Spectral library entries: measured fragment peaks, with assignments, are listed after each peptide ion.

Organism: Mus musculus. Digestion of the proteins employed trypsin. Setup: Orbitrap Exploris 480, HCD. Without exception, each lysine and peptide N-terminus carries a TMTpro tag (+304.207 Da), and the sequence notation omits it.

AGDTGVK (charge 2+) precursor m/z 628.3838
1100.639,824
1099.635,640
1098.631,528
1095.623,1000
1095.067,62
1094.623,828
1093.629,333
1086.554,63
1083.626,89
1082.626,84
1081.621,53
1076.614,83
1059.540,45
1034.536,65
1026.592,167
1023.587,108
1001.533,54
999.526,126
998.532,108
997.535,76
970.501,50
951.550,220
945.520,47
943.510,45
924.504,85
916.495,63
880.512,241 (y6)
865.458,59
863.444,55
809.462,54
805.443,500 (b6)
796.426,45
777.449,178 (a6)
753.359,47
725.390,46
708.462,553 (y4)
706.374,307 (b5)
692.358,69
649.352,212 (b4)
635.410,101
607.414,387 (y3)
596.337,63
592.321,62
580.336,354
579.833,44
564.409,55
550.392,139 (y2)
548.303,878 (b3)
538.357,80
451.323,724 (y1)
433.277,52 (b2)
420.223,65
388.290,94
376.253,404 (b1)
348.259,87 (a1)
305.215,204 (intact tag)
248.195,59
233.182,320
232.179,131
230.172,514
226.609,684
179.171,86
178.167,57
175.120,50
Estimated confidence: firm

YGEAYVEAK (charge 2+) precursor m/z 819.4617
1510.781,47
1483.796,629
1482.794,624
1481.789,414
1480.791,329
1477.786,439
1476.789,355
1475.786,158
1460.759,45
1458.774,47
1408.752,119
1405.750,75
1390.718,47
1333.703,117
1252.629,54
1187.600,208 (b8)
1170.642,289 (y8)
1151.125,81
1116.561,646 (b7)
1113.614,57 (y7)
1016.523,42
987.517,491 (b6)
984.574,251 (y6)
959.523,126 (a6)
913.537,277 (y5)
888.449,1000 (b5)
860.451,204 (a5)
810.458,49 (prec-H2O 2+)
750.473,469 (y4)
725.384,738 (b4)
724.381,49
697.389,99 (a4)
659.770,46
654.346,712 (b3)
651.403,635 (y3)
633.393,88 (y3-H2O)
626.353,187 (a3)
548.376,55
539.218,42
525.302,179 (b2)
522.361,650 (y2)
468.281,475 (b1)
451.323,566 (y1)
440.286,413 (a1)
440.268,50
421.174,53 (int. GEAY)
392.183,46 (int. YVE)
388.290,132
305.216,445 (intact tag)
258.110,61 (int. GEA)
248.195,67
246.157,126
233.188,57
233.182,191
232.178,121
230.172,668
226.615,501
226.607,503
221.093,45
179.171,53
178.167,49
175.120,164
173.151,63
136.076,92 (immonium Y)
Estimated confidence: firm

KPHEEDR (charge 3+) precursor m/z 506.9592
1237.624,75
1234.609,74
1232.601,70
1210.623,420
1208.624,488
1206.617,335
1204.609,258
1202.609,61
1198.586,215
1196.588,191
1194.596,93
1191.602,151
1190.609,57
1187.588,62
1135.581,86
1134.577,62
1034.512,63
782.347,613 (y6)
779.360,56
765.319,166 (y6-NH3)
722.314,89
685.295,86 (y5)
682.875,586
682.375,557
681.873,513
681.371,370
679.868,301
679.367,209
678.871,99
674.363,73
672.878,50 (b6 2+)
671.355,50
664.855,50
645.351,65
615.364,82 (b5 2+)
608.235,126 (int. PHEED)
583.401,138
582.402,131
581.398,109
580.394,74
548.235,119 (y4)
493.208,54 (int. PHEE)
490.304,140
489.302,53
486.822,73 (b3 2+ 13C)
486.321,71 (b3 2+)
479.312,96
435.087,75
419.191,185 (y3)
388.291,118
369.264,243 (b1 2+)
364.164,63 (int. PHE)
355.267,165
305.216,176 (intact tag)
290.148,334 (y2)
273.121,54 (y2-NH3)
235.120,264
230.172,156
226.613,552
226.605,70
207.126,73
175.120,1000 (y1)
158.094,113 (y1-NH3)
155.082,69
Estimated confidence: firm

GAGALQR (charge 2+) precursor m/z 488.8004
850.470,35
849.468,22
846.458,66
845.454,59
843.452,39
842.452,16
821.474,406
820.469,369
816.455,1000
815.456,786
815.405,18
814.458,310
804.449,72
802.481,23 (b6)
801.437,90
798.428,161
797.432,43
782.400,25
781.404,17
756.426,25
747.428,33
744.418,51
727.395,15
726.394,14
674.420,184 (b5)
672.383,46
646.425,31 (a5)
619.379,19
615.361,23 (y6)
561.336,474 (b4)
544.323,33 (y5)
533.340,100 (a4)
514.283,17
513.282,14
486.289,15
470.276,16 (y4-NH3)
433.277,39 (b2)
416.265,24 (y3)
414.251,15
399.238,45 (y3-NH3)
382.211,30
376.253,45
370.210,20 (int. GALQ)
362.238,24 (b1)
313.189,18 (int. ALQ)
303.180,24 (y2)
286.153,123 (y2-NH3)
269.126,52
268.142,57
252.100,20
243.147,17
242.152,51 (int. GAL)
233.182,30
230.172,50
229.131,29
227.104,19
226.611,185
226.120,16
225.136,16
175.120,442 (y1)
158.093,68 (y1-NH3)
157.109,24 (y1-H2O)
154.062,18
136.076,47
Estimated confidence: firm

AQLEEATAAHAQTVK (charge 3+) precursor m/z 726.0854
1856.968,103
1190.650,910 (b9 13C)
1189.648,728 (b9)
1167.576,88
1118.610,382 (b8)
1100.599,271 (b8-H2O)
1058.637,107 (y7)
1047.572,272 (b7)
1029.564,174 (b7-H2O)
1012.067,116
1009.057,358
1008.557,148
987.599,260 (y6)
946.524,365 (b6)
875.486,489 (b5)
850.538,703 (y5)
827.460,108
805.425,140 (b13-H2O 2+ 13C)
804.924,116 (b13-H2O 2+)
779.501,584 (y4)
763.908,176
762.473,265 (y4-NH3)
761.491,140 (y4-H2O)
746.442,561 (b4)
718.447,77 (a4)
708.390,128
699.878,258 (b11 2+ 13C)
699.377,177 (b11 2+)
664.359,233 (b10 2+ 13C)
663.857,195 (b10 2+)
651.441,761 (y3)
650.359,118
649.860,80
617.399,560 (b3)
589.404,90 (a3)
550.803,198
550.393,566 (y2)
534.835,130
524.290,164
515.285,382
504.314,541 (b2)
494.302,217 (y6 2+)
473.765,272
451.323,1000 (y1)
438.247,321
388.291,120
376.254,281 (b1)
373.725,316
348.259,84 (a1)
319.153,98
305.216,246 (intact tag)
284.126,98
280.142,156 (int. AAH)
259.094,139 (int. EE)
243.136,84 (int. LE)
233.182,238
232.179,125
230.172,243
226.611,675
209.105,450 (int. AH)
181.110,228 (int. AH-CO)
175.120,88
173.093,87 (int. AT)
155.083,96 (int. AT-H2O)
Estimated confidence: firm